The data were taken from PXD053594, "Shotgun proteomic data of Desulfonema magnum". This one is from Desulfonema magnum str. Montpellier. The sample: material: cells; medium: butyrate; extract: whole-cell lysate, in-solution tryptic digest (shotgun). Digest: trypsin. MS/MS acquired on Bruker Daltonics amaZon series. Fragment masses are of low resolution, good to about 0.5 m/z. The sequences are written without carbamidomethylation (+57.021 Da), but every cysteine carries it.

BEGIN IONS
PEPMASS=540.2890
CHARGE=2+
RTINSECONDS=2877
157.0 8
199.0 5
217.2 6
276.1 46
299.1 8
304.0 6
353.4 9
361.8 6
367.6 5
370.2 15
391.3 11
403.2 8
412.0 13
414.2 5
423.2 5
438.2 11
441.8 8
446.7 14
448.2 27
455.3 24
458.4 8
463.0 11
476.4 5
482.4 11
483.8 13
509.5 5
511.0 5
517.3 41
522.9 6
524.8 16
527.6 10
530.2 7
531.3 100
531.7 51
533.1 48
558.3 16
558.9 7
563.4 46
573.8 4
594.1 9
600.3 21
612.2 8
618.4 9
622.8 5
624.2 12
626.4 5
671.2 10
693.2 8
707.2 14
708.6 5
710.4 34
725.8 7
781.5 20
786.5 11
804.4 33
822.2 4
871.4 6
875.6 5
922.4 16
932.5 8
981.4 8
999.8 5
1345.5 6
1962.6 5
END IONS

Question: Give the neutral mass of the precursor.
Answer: 1078.563 Da [(m/z − 1.00728) × 2].

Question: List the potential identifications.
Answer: IGQAFTADTR
Certainty: 0.99
Also possible: -

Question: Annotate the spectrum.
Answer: 276.1 -> y2+ +TR, 391.3 -> y3+ +D, 563.4 -> y5+ +TA, 710.4 -> y6+ +F, 781.5 -> y7+ +A, 455.3 -> y8++ +Q, 483.8 -> y9++ +G, 299.1 -> b3+ +IGQ, 370.2 -> b4+ +A, 517.3 -> b5+ +F, 618.4 -> b6+ +T, 804.4 -> b8+ +AD, 353.4 -> b4-NH3+, 600.3 -> b6-H2O+, 786.5 -> b8-H2O+, 531.3 -> prec-H2O++

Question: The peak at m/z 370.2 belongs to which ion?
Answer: At m/z 370.2: b4+, corresponding to the first 4 residues (IGQA), charge 1+.

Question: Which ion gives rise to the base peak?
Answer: m/z: 531.3 | Ion: prec-H2O++ | Description: the whole peptide after loss of water